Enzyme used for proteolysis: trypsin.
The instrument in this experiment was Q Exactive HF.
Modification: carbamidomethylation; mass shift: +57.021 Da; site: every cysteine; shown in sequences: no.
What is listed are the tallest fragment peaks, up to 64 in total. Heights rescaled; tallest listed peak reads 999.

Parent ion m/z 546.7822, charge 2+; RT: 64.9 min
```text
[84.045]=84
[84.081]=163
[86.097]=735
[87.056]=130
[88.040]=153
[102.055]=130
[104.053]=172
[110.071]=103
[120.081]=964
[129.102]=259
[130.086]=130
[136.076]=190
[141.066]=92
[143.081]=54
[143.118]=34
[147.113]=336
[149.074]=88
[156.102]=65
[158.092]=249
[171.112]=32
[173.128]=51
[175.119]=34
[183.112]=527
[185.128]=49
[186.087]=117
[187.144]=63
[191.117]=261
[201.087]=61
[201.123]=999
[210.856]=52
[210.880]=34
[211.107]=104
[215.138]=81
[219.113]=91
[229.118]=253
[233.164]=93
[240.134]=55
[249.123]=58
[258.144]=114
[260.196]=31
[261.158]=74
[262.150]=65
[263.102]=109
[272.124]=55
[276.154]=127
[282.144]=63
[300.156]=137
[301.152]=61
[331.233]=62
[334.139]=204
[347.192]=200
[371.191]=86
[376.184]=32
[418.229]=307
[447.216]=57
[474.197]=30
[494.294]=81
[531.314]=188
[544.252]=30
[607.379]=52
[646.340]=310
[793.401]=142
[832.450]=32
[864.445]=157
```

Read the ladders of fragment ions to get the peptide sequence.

The precursor ion at m/z 546.7822 carries charge 2+, so its neutral mass is 1091.550 Da.

We read the y series from the C-terminus, starting from water plus a proton (19.018):
y1 147.113: +128.095 = K
y2 276.154: +129.041 = E
y3 347.192: +71.038 = A
y4 418.229: +71.037 = A
y5 531.314: +113.085 = L/I
y6 646.340: +115.026 = D
y7 793.401: +147.061 = F
y8 864.445: +71.044 = A
MH+ - last y ion: 228.11 = a gap that could be D + L/I, or E + V, or M + P

b series from the N-terminal end, starting value H+ (1.007):
b2 229.118: +228.111 = a gap that could be D + L/I, or E + V, or M + P
b3 300.156: +71.038 = A

Result: <gap 228.111>AFDLAAEK, incomplete where a mass is shown. L = Leu or Ile.

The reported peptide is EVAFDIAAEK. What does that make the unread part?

228.111 Da is EV, whose residues add up to 228.111.
The peptide's calculated mass is 1091.550 Da.

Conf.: 99%
What each peak is:
| m/z | ion |
|---|---|
| 147.113 | y1 |
| 276.154 | y2 |
| 347.192 | y3 |
| 418.229 | y4 |
| 531.314 | y5 |
| 646.340 | y6 |
| 793.401 | y7 |
| 864.445 | y8 |
| 229.118 | b2 |
| 300.156 | b3 |
| 129.102 | y1-H2O |
| 130.086 | y1-NH3 |
| 258.144 | y2-H2O |
| 211.107 | b2-H2O |
| 282.144 | b3-H2O |
| 102.055 | a1 |
| 201.123 | a2 |
| 143.081 | int AA |
| 143.118 | int VA-CO |
| 171.112 | int VA |
| 185.128 | int IA |
| 191.117 | int AF-CO |
| 201.087 | int AE |
| 219.113 | int AF |
| 263.102 | int FD |
| 272.124 | int AAE |
| 334.139 | int AFD |
| 371.191 | int DIAA |
| 376.184 | int FDI |
| 84.045 | Imm-E-H2O |
| 84.081 | Imm-K-NH3 |
| 86.097 | Imm-L/I |
| 88.040 | Imm-D |
| 120.081 | Imm-F |